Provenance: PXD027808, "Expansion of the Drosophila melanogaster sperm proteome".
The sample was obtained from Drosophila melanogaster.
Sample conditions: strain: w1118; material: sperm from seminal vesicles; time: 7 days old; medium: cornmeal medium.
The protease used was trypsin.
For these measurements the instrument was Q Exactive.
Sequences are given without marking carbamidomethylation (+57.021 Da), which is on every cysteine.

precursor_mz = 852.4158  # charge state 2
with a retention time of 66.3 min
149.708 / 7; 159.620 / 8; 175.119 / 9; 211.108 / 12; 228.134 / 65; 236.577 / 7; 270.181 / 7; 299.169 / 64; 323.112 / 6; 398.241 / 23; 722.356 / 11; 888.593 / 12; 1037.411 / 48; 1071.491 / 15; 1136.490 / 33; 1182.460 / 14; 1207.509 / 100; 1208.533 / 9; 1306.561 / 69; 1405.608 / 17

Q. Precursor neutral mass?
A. 1702.817 Da, i.e. (m/z − 1.00728) × 2.

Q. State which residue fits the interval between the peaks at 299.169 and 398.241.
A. That is a gap of 99.072, so it matches valine (V) (residue mass 99.068).

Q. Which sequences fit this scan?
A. VQAVVAVCDELESER 99%

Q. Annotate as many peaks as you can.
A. 175.119 [y1], 1037.411 [y8], 1136.490 [y9], 1207.509 [y10], 228.134 [b2], 299.169 [b3], 398.241 [b4], 211.108 [b2-NH3], 270.181 [int(AVV)]

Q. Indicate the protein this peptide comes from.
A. Spectrin beta chain (beta-Spec, Q00963), residues 474 to 488.

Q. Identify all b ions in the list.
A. b2, b3 and b4.

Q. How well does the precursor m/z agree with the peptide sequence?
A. That is an error of -1.5 ppm, since the calculated m/z is 852.4171.

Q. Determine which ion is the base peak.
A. The ion at m/z 1207.509 is y10, corresponding to the last 10 residues (AVCDELESER), charge 1+.